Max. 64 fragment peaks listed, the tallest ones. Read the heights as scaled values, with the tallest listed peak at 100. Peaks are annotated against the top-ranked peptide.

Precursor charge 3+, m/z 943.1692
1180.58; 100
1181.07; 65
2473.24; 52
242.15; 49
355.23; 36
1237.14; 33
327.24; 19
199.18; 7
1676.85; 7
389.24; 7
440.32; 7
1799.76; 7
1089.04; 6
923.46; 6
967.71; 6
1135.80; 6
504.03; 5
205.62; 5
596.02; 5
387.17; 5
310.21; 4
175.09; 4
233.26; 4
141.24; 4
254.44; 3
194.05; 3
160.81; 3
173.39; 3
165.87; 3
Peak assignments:
mz,ion
389.24,y3
923.46,y16++
1180.58,y21++
2473.24,y22
1237.14,y22++
242.15,b3
355.23,b4
327.24,a4
Matches:
- AGLLIGQTEVDIMSHATQAIFEILEK | 0.60
- other | 0.40
Neutral mass: 2826.486 Da

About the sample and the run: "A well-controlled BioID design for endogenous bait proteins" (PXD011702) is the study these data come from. Source species: Homo sapiens. Conditions of this sample: strain: HCT116; material: cells; treatment: doxorubicin and biotin; dose: doxorubicin 1 µM; biotin 50 µM; time: 24 h; medium: McCoy's 5A with dialyzed FBS; extract: streptavidin enrichment of biotinylated proteins. Digestion: trypsin. Instrument: Q Exactive. The peak lists were processed by MaxQuant, which moves fragments of known charge to their 1+ m/z.